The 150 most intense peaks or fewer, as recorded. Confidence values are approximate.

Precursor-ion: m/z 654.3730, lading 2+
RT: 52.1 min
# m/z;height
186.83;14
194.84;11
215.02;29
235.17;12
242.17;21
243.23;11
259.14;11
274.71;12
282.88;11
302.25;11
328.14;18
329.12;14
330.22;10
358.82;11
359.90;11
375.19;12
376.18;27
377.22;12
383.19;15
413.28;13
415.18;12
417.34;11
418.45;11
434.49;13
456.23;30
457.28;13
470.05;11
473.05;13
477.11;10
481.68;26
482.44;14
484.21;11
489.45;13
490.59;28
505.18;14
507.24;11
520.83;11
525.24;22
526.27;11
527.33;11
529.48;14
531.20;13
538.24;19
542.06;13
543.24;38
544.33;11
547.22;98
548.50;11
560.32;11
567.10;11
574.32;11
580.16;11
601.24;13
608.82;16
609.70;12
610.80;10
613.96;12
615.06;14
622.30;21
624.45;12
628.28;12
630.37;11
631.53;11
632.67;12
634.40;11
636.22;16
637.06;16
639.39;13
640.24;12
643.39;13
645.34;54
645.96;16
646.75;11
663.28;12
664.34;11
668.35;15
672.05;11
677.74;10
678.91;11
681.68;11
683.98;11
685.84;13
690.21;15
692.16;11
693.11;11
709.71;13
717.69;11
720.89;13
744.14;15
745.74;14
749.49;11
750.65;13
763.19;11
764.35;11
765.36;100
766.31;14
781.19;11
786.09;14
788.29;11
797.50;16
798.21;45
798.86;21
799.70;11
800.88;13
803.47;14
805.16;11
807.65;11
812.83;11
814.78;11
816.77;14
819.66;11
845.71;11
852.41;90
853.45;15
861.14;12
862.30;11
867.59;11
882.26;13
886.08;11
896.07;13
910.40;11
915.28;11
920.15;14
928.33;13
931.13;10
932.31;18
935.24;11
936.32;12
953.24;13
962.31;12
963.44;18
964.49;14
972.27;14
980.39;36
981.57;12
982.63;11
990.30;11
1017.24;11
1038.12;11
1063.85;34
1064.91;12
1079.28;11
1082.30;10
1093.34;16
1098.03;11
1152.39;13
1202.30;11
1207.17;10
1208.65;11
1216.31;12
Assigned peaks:
y1: 376.18
y2: 505.18
y3: 668.35
y4: 765.36
y5: 852.41
y6: 980.39
y7^2: 547.22
b2: 215.02
b3: 328.14
b4: 456.23
b5: 543.24
b8: 932.31
b5-18: 525.24
b6-18: 622.30
precursor-18^2: 645.34
b5+i: 544.33
y4+i: 766.31
y5+i: 853.45
y6+i: 981.57
Peptide matches:
1. TIIQSPYEK(+229.16), probability 0.99
Calculated monoisotopic mass: 1306.7336 Da
Precursor error: -1.6 ppm
Backbone bonds with an ion: 7 of 8
Protein's organism: Homo sapiens

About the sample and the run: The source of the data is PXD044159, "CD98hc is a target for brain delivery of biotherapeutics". Species: Homo sapiens. Proteins were digested with trypsin. Fragmentation: CID; instrument: Orbitrap Fusion. Fragments were measured at unit resolution, so match them within 0.5 m/z.